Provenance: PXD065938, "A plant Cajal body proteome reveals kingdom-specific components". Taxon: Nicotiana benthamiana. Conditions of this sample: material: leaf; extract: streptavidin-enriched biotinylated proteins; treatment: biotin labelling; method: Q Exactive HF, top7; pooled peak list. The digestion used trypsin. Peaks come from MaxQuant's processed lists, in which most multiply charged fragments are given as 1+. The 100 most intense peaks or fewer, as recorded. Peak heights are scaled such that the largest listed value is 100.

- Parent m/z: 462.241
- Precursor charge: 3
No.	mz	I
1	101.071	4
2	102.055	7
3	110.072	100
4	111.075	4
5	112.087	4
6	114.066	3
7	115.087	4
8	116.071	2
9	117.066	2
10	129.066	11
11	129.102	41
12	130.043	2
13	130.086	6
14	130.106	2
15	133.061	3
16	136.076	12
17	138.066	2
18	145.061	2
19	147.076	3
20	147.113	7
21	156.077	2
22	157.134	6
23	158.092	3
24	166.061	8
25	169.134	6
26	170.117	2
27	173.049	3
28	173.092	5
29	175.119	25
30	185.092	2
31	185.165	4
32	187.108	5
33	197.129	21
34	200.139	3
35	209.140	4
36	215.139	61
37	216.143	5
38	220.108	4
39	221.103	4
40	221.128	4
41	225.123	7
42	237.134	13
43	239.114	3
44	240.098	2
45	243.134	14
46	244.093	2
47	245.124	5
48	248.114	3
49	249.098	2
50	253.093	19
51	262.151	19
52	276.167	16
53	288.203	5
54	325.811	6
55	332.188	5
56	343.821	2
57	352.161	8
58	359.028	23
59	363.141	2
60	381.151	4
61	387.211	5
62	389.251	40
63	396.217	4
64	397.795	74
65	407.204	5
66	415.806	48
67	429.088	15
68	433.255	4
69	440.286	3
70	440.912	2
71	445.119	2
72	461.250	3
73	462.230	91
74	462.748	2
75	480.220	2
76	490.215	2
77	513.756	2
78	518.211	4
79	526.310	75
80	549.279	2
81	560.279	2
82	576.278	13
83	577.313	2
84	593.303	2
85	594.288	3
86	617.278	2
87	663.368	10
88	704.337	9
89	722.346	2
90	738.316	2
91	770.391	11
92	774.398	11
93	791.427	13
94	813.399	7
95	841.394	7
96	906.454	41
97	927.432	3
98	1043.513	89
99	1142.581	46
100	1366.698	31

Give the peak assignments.
110.07  imm H
1043.51  y8+
526.31  y4+
215.14  a2+
1142.58  y9+
906.45  y7+
389.25  y3+
175.12  y1+
253.09  internal HD
276.17  y2+
243.13  b2+
791.43  y6+
237.13  internal VH
576.28  b5-H2O+
774.40  y6-NH3+
663.37  y5+
704.34  b6-H2O+
352.16  internal VHD
225.12  b2-H2O+
841.39  b7-H2O+
102.06  a1+
216.14  a2+ iso1
332.19  y5++
387.21  y6-H2O++
111.08  imm H iso1
381.15  internal HDQ
101.07  imm Q
396.22  y6++
112.09  imm R-NH3
518.21  internal HDQH
209.14  internal VH-CO
594.29  b5+
158.09  y1-NH3+
244.09  internal DQ
722.35  b6+
480.22  internal VHDQ

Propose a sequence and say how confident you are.
1. EIVHDQHHLTR: confident, 99%

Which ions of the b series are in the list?
b2, b5 and b6.